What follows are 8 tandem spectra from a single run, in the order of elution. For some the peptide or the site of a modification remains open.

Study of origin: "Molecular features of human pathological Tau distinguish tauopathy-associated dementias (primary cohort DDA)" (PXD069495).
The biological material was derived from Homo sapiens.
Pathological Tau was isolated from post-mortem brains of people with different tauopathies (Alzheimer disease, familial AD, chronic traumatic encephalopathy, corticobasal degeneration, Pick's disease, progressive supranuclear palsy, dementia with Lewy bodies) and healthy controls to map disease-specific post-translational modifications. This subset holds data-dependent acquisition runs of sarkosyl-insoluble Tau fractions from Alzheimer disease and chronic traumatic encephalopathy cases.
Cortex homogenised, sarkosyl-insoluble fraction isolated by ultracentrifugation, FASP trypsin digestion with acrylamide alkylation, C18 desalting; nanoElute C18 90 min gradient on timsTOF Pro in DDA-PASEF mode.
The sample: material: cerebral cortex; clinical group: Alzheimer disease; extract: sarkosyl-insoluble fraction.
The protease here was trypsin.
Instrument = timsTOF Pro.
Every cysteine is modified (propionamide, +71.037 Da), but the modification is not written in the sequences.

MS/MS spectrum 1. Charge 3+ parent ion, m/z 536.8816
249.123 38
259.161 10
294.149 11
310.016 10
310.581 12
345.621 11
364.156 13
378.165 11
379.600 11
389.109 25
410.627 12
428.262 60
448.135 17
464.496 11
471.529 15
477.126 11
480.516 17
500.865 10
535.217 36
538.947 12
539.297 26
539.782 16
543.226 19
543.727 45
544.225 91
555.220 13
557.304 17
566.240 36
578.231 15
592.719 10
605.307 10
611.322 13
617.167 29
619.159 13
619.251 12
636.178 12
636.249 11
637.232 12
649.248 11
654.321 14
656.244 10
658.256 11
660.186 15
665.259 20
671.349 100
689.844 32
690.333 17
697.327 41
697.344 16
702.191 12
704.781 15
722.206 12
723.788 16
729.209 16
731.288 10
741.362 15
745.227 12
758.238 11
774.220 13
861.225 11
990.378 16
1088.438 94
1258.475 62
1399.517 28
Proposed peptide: not identified

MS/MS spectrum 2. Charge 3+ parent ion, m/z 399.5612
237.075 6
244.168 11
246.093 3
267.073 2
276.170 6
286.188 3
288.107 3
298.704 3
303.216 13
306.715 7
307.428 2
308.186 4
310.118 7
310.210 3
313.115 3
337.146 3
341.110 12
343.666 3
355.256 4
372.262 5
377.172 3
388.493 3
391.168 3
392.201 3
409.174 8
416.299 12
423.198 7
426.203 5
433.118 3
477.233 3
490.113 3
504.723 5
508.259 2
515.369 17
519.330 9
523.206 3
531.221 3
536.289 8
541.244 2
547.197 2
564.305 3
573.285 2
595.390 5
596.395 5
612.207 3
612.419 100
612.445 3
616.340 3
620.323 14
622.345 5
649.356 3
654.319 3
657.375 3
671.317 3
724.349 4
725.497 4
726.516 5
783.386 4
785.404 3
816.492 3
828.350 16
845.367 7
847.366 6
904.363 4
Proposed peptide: GGQDNIPVLKR
Probability correct: 85%
Alternatives: none found
Theoretical neutral mass: 1195.6673 Da
Bonds covered: 5 of 10
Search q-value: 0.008
Stretches of unproven order: G1-N5, K10-R11
Annotated peaks:
| m/z | ion |
|---|---|
| 286.188 | y2-17 |
| 303.216 | y2 |
| 306.715 | y5^2 |
| 341.110 | b4-17 |
| 416.299 | y3 |
| 515.369 | y4 |
| 595.390 | y5-17 |
| 612.419 | y5 |
| 725.497 | y6 |

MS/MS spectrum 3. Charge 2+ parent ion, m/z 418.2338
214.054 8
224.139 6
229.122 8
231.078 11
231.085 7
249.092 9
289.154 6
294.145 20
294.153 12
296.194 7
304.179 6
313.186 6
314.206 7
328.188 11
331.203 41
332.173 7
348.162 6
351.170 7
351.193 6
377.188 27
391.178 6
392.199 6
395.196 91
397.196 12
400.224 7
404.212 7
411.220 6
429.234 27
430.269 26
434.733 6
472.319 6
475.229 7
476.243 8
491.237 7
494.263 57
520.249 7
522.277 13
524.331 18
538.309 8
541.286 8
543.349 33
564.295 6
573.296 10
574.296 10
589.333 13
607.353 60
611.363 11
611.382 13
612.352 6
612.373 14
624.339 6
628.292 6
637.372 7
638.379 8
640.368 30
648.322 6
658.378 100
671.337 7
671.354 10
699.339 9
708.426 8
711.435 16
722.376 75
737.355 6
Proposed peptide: none found

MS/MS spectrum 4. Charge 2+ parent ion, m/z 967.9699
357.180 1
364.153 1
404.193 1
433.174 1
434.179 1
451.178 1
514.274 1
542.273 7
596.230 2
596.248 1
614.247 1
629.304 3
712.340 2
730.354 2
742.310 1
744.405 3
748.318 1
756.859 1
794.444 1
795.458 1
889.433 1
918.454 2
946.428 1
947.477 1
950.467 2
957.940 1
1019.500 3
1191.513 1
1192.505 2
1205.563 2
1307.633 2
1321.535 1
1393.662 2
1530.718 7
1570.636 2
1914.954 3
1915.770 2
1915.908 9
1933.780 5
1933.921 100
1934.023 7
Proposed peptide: GTFVHSTWTCPMEVLR
Probability correct: 90%
Alternatives: none found
Theoretical neutral mass: 1933.9179 Da
Bonds covered: 7 of 15
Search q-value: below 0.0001
Stretches of unproven order: G1-V4, P11-R16
Annotated peaks:
| m/z | ion |
|---|---|
| 514.274 | a5 |
| 542.273 | b5 |
| 629.304 | b6 |
| 712.340 | b7-18 |
| 730.354 | b7 |
| 744.405 | y6 |
| 756.859 | y12-18^2 |
| 918.454 | y7 |
| 1019.500 | y8 |
| 1191.513 | b10 |
| 1393.662 | y11 |
| 1530.718 | y12 |

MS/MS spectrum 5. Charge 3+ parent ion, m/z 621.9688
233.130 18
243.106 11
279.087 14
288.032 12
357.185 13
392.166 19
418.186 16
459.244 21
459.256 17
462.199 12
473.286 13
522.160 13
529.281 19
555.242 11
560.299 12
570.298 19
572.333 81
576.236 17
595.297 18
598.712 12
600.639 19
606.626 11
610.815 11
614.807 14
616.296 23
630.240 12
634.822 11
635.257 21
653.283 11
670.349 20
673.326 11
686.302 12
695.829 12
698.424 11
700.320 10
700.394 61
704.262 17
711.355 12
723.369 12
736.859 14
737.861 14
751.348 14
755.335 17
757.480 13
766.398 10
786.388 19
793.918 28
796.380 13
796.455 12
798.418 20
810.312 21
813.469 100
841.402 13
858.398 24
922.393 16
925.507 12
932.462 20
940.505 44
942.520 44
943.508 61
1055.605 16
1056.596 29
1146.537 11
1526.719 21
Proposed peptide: M[Oxidation]MLDQCLELQLFHR
Probability correct: 80%
Alternatives: MM[Oxidation]LDQCLELQLFHR, 20%
Too few site-determining ions to place the modification firmly.
Annotated peaks (top candidate):
| m/z | ion |
|---|---|
| 279.087 | b2 |
| 392.166 | b3 |
| 459.244 | y3 |
| 529.281 | y12^3 |
| 572.333 | y4 |
| 600.639 | precursor-64^3 |
| 616.296 | precursor-17^3 |
| 635.257 | b5 |
| 670.349 | y10-18^2 |
| 700.394 | y5 |
| 736.859 | y11^2 |
| 796.455 | y6-17 |
| 813.469 | y6 |
| 922.393 | b7 |
| 925.507 | y7-17 |
| 942.520 | y7 |
| 1055.605 | y8 |

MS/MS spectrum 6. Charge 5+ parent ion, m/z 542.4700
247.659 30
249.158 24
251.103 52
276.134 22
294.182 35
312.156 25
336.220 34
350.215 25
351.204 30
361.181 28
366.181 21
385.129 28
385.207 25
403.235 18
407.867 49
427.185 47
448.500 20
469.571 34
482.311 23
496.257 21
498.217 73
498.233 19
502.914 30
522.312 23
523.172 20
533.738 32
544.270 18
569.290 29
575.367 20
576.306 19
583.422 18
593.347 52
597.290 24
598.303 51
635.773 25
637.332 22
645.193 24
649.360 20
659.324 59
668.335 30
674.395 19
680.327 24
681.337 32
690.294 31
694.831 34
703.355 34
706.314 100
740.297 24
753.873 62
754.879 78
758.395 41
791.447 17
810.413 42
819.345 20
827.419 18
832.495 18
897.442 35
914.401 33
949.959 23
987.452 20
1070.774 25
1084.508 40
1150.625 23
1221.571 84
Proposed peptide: APVDDVTLDYLTALHVAAHCGHYR
Probability correct: 90%
Alternatives: none found
Theoretical neutral mass: 2707.3177 Da
Bonds covered: 9 of 23
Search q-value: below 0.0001
Stretches of unproven order: A1-D5, T7-Y10, A13-L14, V16-A17, A18-H19, C20-R24
Annotated peaks:
| m/z | ion |
|---|---|
| 312.156 | internal-PVD |
| 350.215 | internal-LHV |
| 407.867 | y10^3 |
| 427.185 | internal-PVDD |
| 498.217 | b5 |
| 502.914 | y13^3 |
| 569.290 | a6 |
| 597.290 | b6 |
| 659.324 | y11-17^2 |
| 668.335 | b19^3 |
| 680.327 | b7-18 |
| 694.831 | y12-17^2 |
| 703.355 | y12^2 |
| 706.314 | y5 |
| 753.873 | y13^2 |
| 810.413 | y14^2 |
| 914.401 | y7 |
| 1084.508 | y9 |
| 1221.571 | y10 |

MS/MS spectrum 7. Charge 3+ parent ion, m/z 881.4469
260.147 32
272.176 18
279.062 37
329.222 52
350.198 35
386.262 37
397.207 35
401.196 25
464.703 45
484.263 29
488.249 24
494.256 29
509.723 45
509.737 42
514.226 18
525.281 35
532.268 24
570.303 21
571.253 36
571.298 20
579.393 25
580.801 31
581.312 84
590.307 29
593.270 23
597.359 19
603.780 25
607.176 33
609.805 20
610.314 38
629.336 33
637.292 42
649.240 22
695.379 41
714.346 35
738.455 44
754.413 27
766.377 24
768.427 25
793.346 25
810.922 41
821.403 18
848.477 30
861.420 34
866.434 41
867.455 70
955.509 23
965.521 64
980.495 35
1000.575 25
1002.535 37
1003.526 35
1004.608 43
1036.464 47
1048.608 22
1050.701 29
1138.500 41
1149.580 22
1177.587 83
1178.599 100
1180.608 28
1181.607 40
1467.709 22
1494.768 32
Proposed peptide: CLFAMPETAIGLFPDVGGGYFLPR
Probability correct: 90%
Alternatives: none found
Theoretical neutral mass: 2641.3073 Da
Bonds covered: 6 of 23
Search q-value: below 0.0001
Stretches of unproven order: C1-M5, P6-I10, G11-F13, P14-D15, V16-G19, Y20-L22, P23-R24
Annotated peaks:
| m/z | ion |
|---|---|
| 260.147 | a2 |
| 272.176 | y2 |
| 532.268 | y10-17^2 |
| 580.801 | y11-17^2 |
| 637.292 | b5 |
| 695.379 | y5 |
| 965.521 | y9 |
| 1003.526 | y19^2 |
| 1177.587 | y11 |
| 1178.599 | y11 iso1 |
| 1494.768 | y14 |

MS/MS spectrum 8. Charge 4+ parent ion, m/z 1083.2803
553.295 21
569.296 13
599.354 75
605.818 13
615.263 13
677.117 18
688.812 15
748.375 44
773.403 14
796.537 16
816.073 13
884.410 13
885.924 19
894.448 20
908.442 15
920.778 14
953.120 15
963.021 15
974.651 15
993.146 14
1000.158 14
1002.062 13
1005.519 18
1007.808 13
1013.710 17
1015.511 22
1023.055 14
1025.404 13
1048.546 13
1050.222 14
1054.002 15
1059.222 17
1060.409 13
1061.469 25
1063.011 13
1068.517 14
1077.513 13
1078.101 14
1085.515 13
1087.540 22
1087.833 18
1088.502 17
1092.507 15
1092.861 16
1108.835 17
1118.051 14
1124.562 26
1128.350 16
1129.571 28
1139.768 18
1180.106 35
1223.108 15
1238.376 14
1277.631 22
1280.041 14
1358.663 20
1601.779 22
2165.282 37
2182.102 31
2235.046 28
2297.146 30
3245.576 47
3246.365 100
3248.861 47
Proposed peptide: FLGPEIFFHPEFANPDFTQPISEVVDEVIQNCPIDVR
Probability correct: 60%
Alternatives: none found
Annotated peaks:
| m/z | ion |
|---|---|
| 599.354 | y5 |
| 605.818 | y10-17^2 |
| 773.403 | y6 |
| 1015.511 | y8 |
| 1048.546 | y18^2 |
| 1054.002 | b18^2 |
| 1118.051 | b19^2 |
| 1223.108 | b21^2 |
| 1601.779 | b28^2 |
| 2235.046 | b19 |